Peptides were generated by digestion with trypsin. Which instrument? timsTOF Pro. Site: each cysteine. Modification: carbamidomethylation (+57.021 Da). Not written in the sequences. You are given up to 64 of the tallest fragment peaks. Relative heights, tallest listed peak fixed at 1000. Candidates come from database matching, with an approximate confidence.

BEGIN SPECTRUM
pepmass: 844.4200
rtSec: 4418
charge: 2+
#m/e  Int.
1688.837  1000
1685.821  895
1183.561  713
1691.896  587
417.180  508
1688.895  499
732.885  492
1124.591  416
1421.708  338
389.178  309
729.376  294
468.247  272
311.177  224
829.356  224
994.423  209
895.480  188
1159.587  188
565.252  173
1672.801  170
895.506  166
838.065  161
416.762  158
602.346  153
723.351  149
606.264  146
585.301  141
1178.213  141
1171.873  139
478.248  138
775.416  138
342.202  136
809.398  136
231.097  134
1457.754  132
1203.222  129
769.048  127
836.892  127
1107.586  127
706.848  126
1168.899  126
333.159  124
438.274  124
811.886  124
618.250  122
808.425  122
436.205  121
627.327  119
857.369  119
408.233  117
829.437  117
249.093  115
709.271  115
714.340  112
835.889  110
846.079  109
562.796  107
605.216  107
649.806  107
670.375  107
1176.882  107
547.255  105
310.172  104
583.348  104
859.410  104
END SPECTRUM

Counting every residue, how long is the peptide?
Its length is 14 residues.

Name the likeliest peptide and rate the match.
TEWFTQNSILSAYK
Estimated confidence: high, 99%

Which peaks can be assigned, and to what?
231.097: b2
310.172: y2
389.178: a3
417.180: b3
468.247: y4
562.796: y10++
627.327: y11-H2O++
729.376: y12++
895.480: y8
994.423: b8
1107.586: y10-NH3
1124.591: y10
1457.754: y12

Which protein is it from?
PD-(D/E)XK nuclease superfamily protein (Fjoh_3587, A5FDX0), residues 153 to 166 (other genes whose proteins hold it: 1).

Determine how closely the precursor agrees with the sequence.
Calculated m/z 844.4199 implies an error of +0.1 ppm.

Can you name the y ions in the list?
y2, y4, y8, y10 and y12.

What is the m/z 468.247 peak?
mz=468.247; ion=y4; description=the last 4 residues (SAYK), charge 1+